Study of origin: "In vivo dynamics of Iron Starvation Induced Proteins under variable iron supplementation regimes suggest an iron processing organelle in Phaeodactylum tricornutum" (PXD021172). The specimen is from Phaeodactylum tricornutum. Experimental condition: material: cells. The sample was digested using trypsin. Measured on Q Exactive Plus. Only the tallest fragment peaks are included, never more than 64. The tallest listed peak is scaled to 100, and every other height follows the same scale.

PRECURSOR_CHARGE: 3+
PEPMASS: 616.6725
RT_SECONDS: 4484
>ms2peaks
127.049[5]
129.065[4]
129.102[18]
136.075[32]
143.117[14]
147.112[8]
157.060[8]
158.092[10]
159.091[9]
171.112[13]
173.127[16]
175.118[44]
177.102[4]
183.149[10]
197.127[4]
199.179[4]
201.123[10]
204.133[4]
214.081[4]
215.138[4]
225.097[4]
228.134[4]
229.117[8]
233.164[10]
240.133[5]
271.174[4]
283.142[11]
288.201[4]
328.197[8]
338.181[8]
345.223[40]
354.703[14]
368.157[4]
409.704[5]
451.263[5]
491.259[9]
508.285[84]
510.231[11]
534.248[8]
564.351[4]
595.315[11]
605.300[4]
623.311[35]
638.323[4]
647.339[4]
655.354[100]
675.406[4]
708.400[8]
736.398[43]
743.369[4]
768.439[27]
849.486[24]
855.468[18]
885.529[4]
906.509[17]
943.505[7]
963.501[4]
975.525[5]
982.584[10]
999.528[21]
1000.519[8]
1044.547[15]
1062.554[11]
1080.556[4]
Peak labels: 175.118 -> y1 +R; 288.201 -> y2 +I; 345.223 -> y3 +G; 508.285 -> y4 +Y; 655.354 -> y5 +F; 768.439 -> y6 +L; 855.468 -> y7 +S; 999.528 -> y9 +GS; 510.231 -> b5; 623.311 -> b6 +L; 736.398 -> b7 +L; 849.486 -> b8 +L; 906.509 -> b9 +G; 1080.556 -> b11 +SS; 158.092 -> y1-NH3; 271.174 -> y2-NH3; 328.197 -> y3-NH3; 491.259 -> y4-NH3; 638.323 -> y5-NH3; 605.300 -> b6-H2O; 975.525 -> b10-H2O; 1062.554 -> b11-H2O; 595.315 -> a6; 708.400 -> a7; 143.117 -> internal LG-CO; 171.112 -> internal LG; 173.127 -> internal IS-CO; 201.123 -> internal IS; 225.097 -> internal SH; 229.117 -> internal DI; 338.181 -> internal ISH; 368.157 -> internal FYG; 451.263 -> internal ISHL; 136.075 -> imm. Y
Proposed sequence: GDISHLLLGSSLFYGIR
Probability correct: 0.98
Elemental formula: C85H134N22O24; Precursor error: +0.8 ppm; Explained intensity: 76%; Backbone bonds with an ion: 12 of 16; Source protein: Steroid 5-alpha reductase C-terminal domain-containing protein (PHATRDRAFT_48600, B7G7U2); Location: 153-169; Residues whose order the peaks leave open: G1-H5